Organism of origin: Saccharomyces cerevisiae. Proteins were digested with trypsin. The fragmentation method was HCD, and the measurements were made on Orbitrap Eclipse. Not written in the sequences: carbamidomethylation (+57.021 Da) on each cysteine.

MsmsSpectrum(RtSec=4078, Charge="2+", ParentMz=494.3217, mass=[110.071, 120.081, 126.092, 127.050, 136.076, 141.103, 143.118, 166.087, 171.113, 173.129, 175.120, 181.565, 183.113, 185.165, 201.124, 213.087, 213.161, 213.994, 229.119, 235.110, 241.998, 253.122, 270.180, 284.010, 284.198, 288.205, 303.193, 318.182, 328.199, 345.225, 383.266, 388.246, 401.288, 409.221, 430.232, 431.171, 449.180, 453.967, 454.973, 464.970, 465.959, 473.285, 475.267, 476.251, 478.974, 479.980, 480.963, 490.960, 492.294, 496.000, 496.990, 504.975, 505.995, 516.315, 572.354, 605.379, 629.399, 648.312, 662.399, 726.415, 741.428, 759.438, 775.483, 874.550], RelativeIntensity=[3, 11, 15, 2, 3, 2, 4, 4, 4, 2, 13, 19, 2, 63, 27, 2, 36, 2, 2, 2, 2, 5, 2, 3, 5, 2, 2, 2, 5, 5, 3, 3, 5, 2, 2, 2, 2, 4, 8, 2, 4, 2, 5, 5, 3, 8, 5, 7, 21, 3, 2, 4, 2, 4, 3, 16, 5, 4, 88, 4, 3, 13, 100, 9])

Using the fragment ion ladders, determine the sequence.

The precursor at m/z 494.3217, charge 2+, has a neutral mass of 986.629 Da.

y series (read from the C-terminus; start 19.018, water plus a proton):
y1 175.120: +156.102 = R
y(n) 345.225: +170.105 = possibly A + V, or G + L/I
y(n) 492.294: +147.069 = F
y(n) 605.379: +113.085 = L/I
y(n) 662.399: +57.020 = G
y(n) 775.483: +113.084 = L/I
y(n) 874.550: +99.067 = V
Last y ion to whole peptide (MH+): 113.09 = L/I

From a start of one proton (1.007), the b ions read from the N-terminal end:
b2 213.161: +212.154 = possibly L/I + V
b4 383.266: +170.105 = possibly A + V, or G + L/I

These singly charged ions give only part of the sequence: LVLGLF(170.105 Da)R. Any L could be I.

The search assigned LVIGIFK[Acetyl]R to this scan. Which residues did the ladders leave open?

170.105 = K[Acetyl] (calculated 170.106)
Total: 986.628 Da calculated, 986.629 Da from the precursor.

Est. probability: 0.99
Identified fragments: {"120.081": "immonium F", "126.092": "immonium K(ac)-NH3", "143.118": "immonium K(ac)", "171.113": "internal IG", "175.120": "y1", "185.165": "a2", "213.161": "b2", "270.180": "internal VIG", "284.198": "internal IGI", "303.193": "y4++", "318.182": "internal FK[Acetyl]", "328.199": "y2-NH3", "345.225": "y2", "383.266": "b4", "388.246": "y6++", "475.267": "y3-NH3", "492.294": "y3", "605.379": "y4", "662.399": "y5", "775.483": "y6", "874.550": "y7"}